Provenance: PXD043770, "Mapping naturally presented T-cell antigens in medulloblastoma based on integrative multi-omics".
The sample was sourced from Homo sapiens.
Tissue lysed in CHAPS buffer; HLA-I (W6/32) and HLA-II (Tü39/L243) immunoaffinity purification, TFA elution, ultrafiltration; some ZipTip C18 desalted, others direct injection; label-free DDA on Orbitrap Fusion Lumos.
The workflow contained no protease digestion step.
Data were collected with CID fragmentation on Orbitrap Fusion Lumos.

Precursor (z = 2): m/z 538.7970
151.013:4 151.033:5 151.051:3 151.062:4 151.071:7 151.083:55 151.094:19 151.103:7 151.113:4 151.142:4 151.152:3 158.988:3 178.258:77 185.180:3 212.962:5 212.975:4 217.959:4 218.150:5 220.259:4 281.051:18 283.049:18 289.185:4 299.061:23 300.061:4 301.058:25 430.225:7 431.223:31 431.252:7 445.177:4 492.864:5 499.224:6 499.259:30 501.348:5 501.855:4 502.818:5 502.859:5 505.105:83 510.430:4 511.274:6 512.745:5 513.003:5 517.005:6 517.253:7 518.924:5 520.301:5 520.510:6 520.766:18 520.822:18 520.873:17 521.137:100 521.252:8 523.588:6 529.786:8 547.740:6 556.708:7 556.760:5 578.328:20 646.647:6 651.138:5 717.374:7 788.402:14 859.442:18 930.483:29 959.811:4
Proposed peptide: RVQDAFAAAK, 99%
Mods: none
Formula: C47H77N15O14
Theoretical neutral mass: 1075.5774 Da
Error: +1.9 ppm
Intensity explained: 17%
Bonds covered: 5 of 9
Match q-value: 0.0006
Source protein: Large neutral amino acids transporter small subunit 1 (SLC7A5, Q01650)
Position in protein: 195-204
Measured neutral mass: 1075.579 Da
Residues the ladder does not order: R1-D4, A5-F6
Assignments:
151.013 4 ?
151.033 5 ?
151.051 3 ?
151.062 4 ?
151.071 7 ?
151.083 55 ?
151.094 19 ?
151.103 7 ?
151.113 4 ?
151.142 4 ?
151.152 3 ?
158.988 3 ?
178.258 77 ?
185.180 3 ?
212.962 5 ?
212.975 4 ?
217.959 4 ?
218.150 5 y2
220.259 4 ?
281.051 18 ?
283.049 18 ?
289.185 4 y3
299.061 23 ?
300.061 4 ?
301.058 25 ?
430.225 7 b8++
431.223 31 ?
431.252 7 ?
445.177 4 ?
492.864 5 ?
499.224 6 ?
499.259 30 b4
501.348 5 ?
501.855 4 ?
502.818 5 ?
502.859 5 ?
505.105 83 ?
510.430 4 ?
511.274 6 ?
512.745 5 ?
513.003 5 ?
517.005 6 ?
517.253 7 ?
518.924 5 ?
520.301 5 ?
520.510 6 ?
520.766 18 ?
520.822 18 ?
520.873 17 ?
521.137 100 ?
521.252 8 ?
523.588 6 ?
529.786 8 precursor-H2O++
547.740 6 ?
556.708 7 ?
556.760 5 ?
578.328 20 y6
646.647 6 ?
651.138 5 ?
717.374 7 b6
788.402 14 b7
859.442 18 b8
930.483 29 b9
959.811 4 ?